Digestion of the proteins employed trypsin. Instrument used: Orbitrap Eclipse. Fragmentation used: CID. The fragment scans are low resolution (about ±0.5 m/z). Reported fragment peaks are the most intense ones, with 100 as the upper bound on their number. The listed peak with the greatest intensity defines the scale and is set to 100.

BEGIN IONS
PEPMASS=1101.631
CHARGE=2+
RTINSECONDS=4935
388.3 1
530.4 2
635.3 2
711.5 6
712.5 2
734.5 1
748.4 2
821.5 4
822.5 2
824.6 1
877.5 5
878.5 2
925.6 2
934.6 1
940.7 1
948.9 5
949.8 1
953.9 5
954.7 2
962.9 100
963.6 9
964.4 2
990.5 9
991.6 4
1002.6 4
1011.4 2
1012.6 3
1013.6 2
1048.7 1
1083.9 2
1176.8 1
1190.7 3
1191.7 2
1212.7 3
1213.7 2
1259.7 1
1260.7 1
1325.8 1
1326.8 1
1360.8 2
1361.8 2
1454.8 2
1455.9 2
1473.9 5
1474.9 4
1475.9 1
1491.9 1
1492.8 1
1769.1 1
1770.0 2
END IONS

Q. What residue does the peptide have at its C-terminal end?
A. Y (tyrosine).

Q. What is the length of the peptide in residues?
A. 14 amino acid residues.

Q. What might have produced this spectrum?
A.
  [TMTpro]-ENSIEILSSTIK[TMTpro]PY (very high, 99%)

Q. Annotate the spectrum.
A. y3+ = 711.5, y5+ = 925.6, y6+ = 1012.6, y8+ = 1212.7, b3+ = 635.3, b4+ = 748.4, b5+ = 877.5, b6+ = 990.5, b8+ = 1190.7, b12++ = 962.9, b2-H2O+ = 530.4, b9-H2O+ = 1259.7, b9-NH3+ = 1260.7, b10-H2O+ = 1360.8, b11-H2O+ = 1473.9, y3+ 13C = 712.5, b5+ 13C = 878.5, b6+ 13C = 991.6, y6+ 13C = 1013.6, b8+ 13C = 1191.7, y8+ 13C = 1213.7

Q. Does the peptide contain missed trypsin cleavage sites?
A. It has none.

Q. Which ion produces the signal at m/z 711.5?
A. The annotation at m/z 711.5 is y3+, which stands for the last 3 residues (KPY), charge 1+.